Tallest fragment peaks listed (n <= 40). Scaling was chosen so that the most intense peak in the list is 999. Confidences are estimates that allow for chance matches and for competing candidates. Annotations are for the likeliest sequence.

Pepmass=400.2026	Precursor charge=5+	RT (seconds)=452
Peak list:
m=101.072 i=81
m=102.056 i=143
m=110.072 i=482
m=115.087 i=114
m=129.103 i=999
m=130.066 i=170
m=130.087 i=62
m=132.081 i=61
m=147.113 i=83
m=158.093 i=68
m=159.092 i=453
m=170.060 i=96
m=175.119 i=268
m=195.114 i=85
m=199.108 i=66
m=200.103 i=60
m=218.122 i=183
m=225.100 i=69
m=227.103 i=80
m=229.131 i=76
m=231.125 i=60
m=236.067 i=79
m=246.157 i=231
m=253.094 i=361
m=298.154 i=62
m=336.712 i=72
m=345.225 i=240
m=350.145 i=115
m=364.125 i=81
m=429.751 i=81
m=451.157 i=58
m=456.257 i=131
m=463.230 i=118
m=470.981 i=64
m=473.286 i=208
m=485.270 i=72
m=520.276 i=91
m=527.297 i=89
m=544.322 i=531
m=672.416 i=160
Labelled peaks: 175.119 -> y1 +R, 246.157 -> y2 +A, 345.225 -> y3 +V, 473.286 -> y4 +Q, 544.322 -> y5 +A, 672.416 -> y6 +K, 336.712 -> y6++, 429.751 -> y7++ +W, 158.093 -> y1-NH3, 229.131 -> y2-NH3, 456.257 -> y4-NH3, 527.297 -> y5-NH3, 485.270 -> y8-H2O++, 200.103 -> AQ internal, 225.100 -> HS internal, 253.094 -> DH internal, 101.072 -> imm Q, 102.056 -> imm E, 110.072 -> imm H, 159.092 -> imm W
Suggested sequence: VQDHSKAEDEWKAQVAR (confidence 90%)
Modified residues: none
Chemical formula: C85H133N27O29
Calculated monoisotopic mass: 1995.9763 Da
Precursor error: +0.2 ppm
Matched intensity: 59%
Protein's organism: Homo sapiens
Neutral mass: 1995.977 Da

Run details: Source species: Homo sapiens. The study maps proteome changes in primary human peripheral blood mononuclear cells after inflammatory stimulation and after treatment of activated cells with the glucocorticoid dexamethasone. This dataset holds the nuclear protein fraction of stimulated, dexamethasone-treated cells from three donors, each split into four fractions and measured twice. The sample: material: peripheral blood mononuclear cells; treatment: inflammatory stimulation plus dexamethasone; extract: nuclear proteins; method: Q Exactive LC-MS/MS. enzyme=trypsin. MS/MS fragmentation: HCD.